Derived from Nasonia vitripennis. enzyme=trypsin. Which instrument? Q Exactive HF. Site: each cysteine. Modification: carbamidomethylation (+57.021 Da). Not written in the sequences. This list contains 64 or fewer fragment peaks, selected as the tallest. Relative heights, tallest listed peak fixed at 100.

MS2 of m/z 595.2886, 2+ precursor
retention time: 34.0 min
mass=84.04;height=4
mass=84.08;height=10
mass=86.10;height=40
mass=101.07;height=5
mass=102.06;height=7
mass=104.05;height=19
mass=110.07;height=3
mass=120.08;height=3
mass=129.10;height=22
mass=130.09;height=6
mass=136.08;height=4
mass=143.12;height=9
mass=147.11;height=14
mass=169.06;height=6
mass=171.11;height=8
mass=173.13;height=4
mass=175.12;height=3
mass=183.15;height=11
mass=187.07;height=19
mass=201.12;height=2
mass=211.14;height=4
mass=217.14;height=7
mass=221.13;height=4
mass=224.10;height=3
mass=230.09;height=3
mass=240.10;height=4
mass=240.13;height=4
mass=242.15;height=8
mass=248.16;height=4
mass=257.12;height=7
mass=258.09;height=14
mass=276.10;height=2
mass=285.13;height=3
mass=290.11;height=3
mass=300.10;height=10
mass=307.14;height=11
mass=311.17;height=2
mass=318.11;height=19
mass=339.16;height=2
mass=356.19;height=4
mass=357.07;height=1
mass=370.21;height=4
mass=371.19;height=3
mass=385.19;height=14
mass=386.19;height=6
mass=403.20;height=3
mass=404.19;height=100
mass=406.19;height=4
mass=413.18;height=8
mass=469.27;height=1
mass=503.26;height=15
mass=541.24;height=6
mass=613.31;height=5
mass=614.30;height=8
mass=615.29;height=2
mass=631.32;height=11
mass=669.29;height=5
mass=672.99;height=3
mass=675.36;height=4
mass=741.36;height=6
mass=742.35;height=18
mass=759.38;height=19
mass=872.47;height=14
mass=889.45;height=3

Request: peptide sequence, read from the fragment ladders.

Neutral mass 1188.563 Da (precursor m/z 595.2886, 2+).

With water plus a proton (19.018) as the starting point, the y ladder from the C-terminus reads:
y1 147.11: +128.09 = K
y2 307.14: +160.03 = C(+57.02)
y3 404.19: +97.05 = P
y4 503.26: +99.07 = V
y5 631.32: +128.06 = Q
y6 759.38: +128.06 = Q
y7 872.47: +113.09 = L/I
What remains between the final y ion and the whole peptide (MH+)? 317.10 = maybe M + W; order not shown

b ions in order from the N-terminus, measured from a proton (1.007):
b(n) 187.07: +186.06 = maybe W, or A + D, or E + G; order not shown
b(n) 318.11: +131.04 = M

Result: <186.06>MLQQVPCK, incomplete where a mass is shown. L stands for leucine or isoleucine, which have the same mass.

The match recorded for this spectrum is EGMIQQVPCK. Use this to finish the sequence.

EG weighs 186.064, for the gap of 186.06.
The whole peptide comes to 1188.563 Da, against 1188.563 measured.

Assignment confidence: very strong
Fragment matches: y_1 +K = 147.11; y_2 +C = 307.14; y_3 +P = 404.19; y_4 +V = 503.26; y_5 +Q = 631.32; y_6 +Q = 759.38; y_7 +I = 872.47; b_2 +EG = 187.07; b_3 +M = 318.11; y_1-H2O = 129.10; y_1-NH3 = 130.09; y_3-H2O = 386.19; y_5-NH3 = 614.30; y_6-NH3 = 742.35; b_2-H2O = 169.06; b_3-H2O = 300.10; b_4-H2O = 413.18; b_5-H2O = 541.24; a_1 = 102.06; a_3 = 290.11; int PC-CO = 230.09; int IQ = 242.15; int QQ = 257.12; int PC = 258.09; int QQV = 356.19; int IQQ = 370.21; int IQQV = 469.27; Imm-E-H2O = 84.04; Imm-K-NH3 = 84.08; Imm-L/I = 86.10; Imm-Q = 101.07; Imm-M = 104.05